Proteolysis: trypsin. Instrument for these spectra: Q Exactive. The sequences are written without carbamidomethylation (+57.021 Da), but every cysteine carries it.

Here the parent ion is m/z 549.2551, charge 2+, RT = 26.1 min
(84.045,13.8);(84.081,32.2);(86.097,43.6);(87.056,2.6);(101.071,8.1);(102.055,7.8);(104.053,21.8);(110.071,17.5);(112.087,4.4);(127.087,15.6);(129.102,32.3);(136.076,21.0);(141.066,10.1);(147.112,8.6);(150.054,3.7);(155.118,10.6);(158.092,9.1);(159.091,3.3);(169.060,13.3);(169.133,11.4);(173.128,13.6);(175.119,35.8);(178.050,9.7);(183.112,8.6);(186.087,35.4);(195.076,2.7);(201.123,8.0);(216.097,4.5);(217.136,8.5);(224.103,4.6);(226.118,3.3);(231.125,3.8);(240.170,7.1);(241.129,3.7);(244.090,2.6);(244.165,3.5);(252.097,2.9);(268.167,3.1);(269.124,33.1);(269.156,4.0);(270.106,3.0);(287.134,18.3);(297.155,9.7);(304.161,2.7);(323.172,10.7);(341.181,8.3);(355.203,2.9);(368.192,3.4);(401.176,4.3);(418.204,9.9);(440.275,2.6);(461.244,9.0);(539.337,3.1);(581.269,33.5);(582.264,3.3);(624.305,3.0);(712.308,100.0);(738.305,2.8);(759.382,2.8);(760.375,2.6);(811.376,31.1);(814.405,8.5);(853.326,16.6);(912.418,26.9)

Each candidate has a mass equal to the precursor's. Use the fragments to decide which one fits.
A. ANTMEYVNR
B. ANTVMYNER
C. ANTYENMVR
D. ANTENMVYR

B, that is, ANTVMYNER. Count the b and y ions that match: 5 for A, 9 for B, 5 for C and 5 for D.

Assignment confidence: confident
Fragment ions:
mz,ion
84.05,imm. E-H2O
87.06,imm. N
102.06,imm. E
104.05,imm. M
112.09,imm. R-NH3
136.08,imm. Y
158.09,a2
169.06,b2-NH3
173.13,internal-TV-CO
175.12,y1
183.11,internal-TV-H2O
186.09,b2
201.12,internal-TV
216.10,internal-NT
244.09,internal-NE
269.12,b3-H2O
270.11,b3-NH3
287.13,b3
304.16,y2
368.19,b4-H2O
401.18,y3-NH3
418.20,y3
581.27,y4
712.31,y5
811.38,y6
912.42,y7